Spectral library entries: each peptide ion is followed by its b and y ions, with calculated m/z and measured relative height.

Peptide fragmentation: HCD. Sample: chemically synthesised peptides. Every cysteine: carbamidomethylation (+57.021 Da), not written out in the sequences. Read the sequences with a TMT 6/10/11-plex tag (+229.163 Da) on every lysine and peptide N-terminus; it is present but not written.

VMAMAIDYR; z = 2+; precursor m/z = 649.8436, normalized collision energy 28
175.1190	5	y(1)
329.2386	10	b(1)
338.1823	100	y(2)
460.2791	4	b(2)
531.3162	3	b(3)
662.3567	4	b(4)
733.3938	6	b(5)
839.4080	2	y(7)
846.4779	3	b(6)
961.5048	44	b(7)
970.4485	4	y(8)
1124.5681	1	b(8)

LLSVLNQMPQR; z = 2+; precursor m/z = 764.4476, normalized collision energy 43
175.1190	62	y(1)
303.1775	4	y(2)
343.2543	100	b(1)
400.2303	51	y(3)
456.3383	44	b(2)
493.2660	1	y(8)^2
531.2708	15	y(4)
543.3704	65	b(3)
642.4388	55	b(4)
659.3293	8	y(5)
755.5228	32	b(5)
773.3723	10	y(6)
869.5658	20	b(6)
985.5248	6	y(8)
997.6243	11	b(7)
1072.5568	21	y(9)
1128.6648	3	b(8)
1185.6409	20	y(10)
1353.7761	3	b(10)

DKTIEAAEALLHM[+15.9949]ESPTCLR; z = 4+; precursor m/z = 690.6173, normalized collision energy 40
175.1190	12	y(1)
288.2030	2	y(2)
345.1971	5	b(1)
402.2550	5	b(3)^2
458.7970	5	b(4)^2
523.3184	18	b(5)^2
549.2814	2	y(4)
558.8369	23	b(6)^2
573.7552	3	y(9)^2
584.3416	1	b(12)^3
594.3555	30	b(7)^2
646.3341	14	y(5)
658.8768	95	b(8)^2
694.3953	100	b(9)^2
733.3661	15	y(6)
750.9373	23	b(10)^2
807.4794	4	b(11)^2
862.4088	17	y(7)
1009.4442	3	y(8)
1116.6665	1	b(6)
1387.7833	2	b(9)

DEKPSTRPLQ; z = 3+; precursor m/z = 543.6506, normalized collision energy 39
147.0764	24	y(1)
260.1605	6	y(2)
345.1971	100	b(1)
357.2133	24	y(3)
399.7271	3	y(7)^2
416.2525	91	b(3)^2
464.7788	6	b(4)^2
474.2397	30	b(2)
508.2949	27	b(5)^2
513.3143	8	y(4)
558.8187	22	b(6)^2
578.3560	20	y(8)^2
614.3621	26	y(5)
636.8693	4	b(7)^2
642.8773	46	y(9)^2
701.3940	13	y(6)
798.4468	40	y(7)

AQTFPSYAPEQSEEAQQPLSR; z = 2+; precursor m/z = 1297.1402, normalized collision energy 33
175.1190	10	y(1)
262.1510	5	y(2)
301.2073	26	b(1)
375.2350	1	y(3)
429.2659	40	b(2)
472.2878	31	y(4)
530.3136	61	b(3)
600.3464	9	y(5)
677.3820	100	b(4)
728.4050	5	y(6)
749.8602	1	y(13)^2
774.4348	3	b(5)
799.4421	17	y(7)
861.4668	11	b(6)
928.4847	9	y(8)
958.9529	3	y(17)^2
1024.5302	21	b(7)
1032.4871	1	y(18)^2
1057.5272	3	y(9)
1095.5673	33	b(8)
1144.5593	5	y(10)
1272.6179	6	y(11)
1321.6626	4	b(10)
1401.6605	1	y(12)
1449.7212	1	b(11)
1498.7133	23	y(13)
1569.7504	8	y(14)
1665.7958	1	b(13)
1732.8137	1	y(15)
1794.8384	1	b(14)
1819.8457	1	y(16)
1916.8984	6	y(17)

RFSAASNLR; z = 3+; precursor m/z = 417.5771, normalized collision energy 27
175.1190	50	y(1)
193.6393	14	b(1)^2
381.7266	7	b(5)^2
402.2459	21	y(3)
425.2426	14	b(6)^2
482.2641	100	b(7)^2
489.2780	43	y(4)
538.8062	36	b(8)^2
560.3151	36	y(5)
631.3522	14	y(6)

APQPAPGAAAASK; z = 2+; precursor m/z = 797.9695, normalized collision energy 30
301.2073	95	b(1)
376.2757	9	y(1)
398.2601	5	b(2)
451.2689	25	y(8)^2
463.3078	14	y(2)
486.7874	3	y(9)^2
526.3187	55	b(3)
534.3448	12	y(3)
535.3138	45	y(10)^2
599.3431	2	y(11)^2
605.3820	10	y(4)
623.3714	2	b(4)
647.8694	100	y(12)^2
676.4191	11	y(5)
694.4086	43	b(5)
747.4562	3	y(6)
804.4777	7	y(7)
901.5305	82	y(8)
919.5199	5	b(8)
972.5676	6	y(9)
990.5570	3	b(9)
1061.5941	4	b(10)
1069.6204	70	y(10)
1132.6312	4	b(11)
1197.6790	3	y(11)
1219.6632	3	b(12)
1294.7317	69	y(12)

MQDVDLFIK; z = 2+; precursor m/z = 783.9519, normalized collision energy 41
361.2107	40	b(1)
376.2757	62	y(1)
489.2693	21	b(2)
489.3598	28	y(2)
604.2962	86	b(3)
636.4282	20	y(3)
703.3646	14	b(4)
749.5123	20	y(4)
818.3915	100	b(5)
864.5392	8	y(5)
931.4756	28	b(6)
963.6076	5	y(6)
1078.5441	16	b(7)
1191.6281	3	b(8)
1206.6931	1	y(8)

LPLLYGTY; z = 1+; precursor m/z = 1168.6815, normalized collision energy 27
182.0812	1	y(1)
283.1288	2	y(2)
340.1503	1	y(3)
343.2543	93	b(1)
440.3070	7	b(2)
503.2137	6	y(4)
553.3911	47	b(3)
616.2977	5	y(5)
666.4752	100	b(4)
826.4345	90	y(7)
829.5385	82	b(5)
886.5599	27	b(6)
987.6076	34	b(7)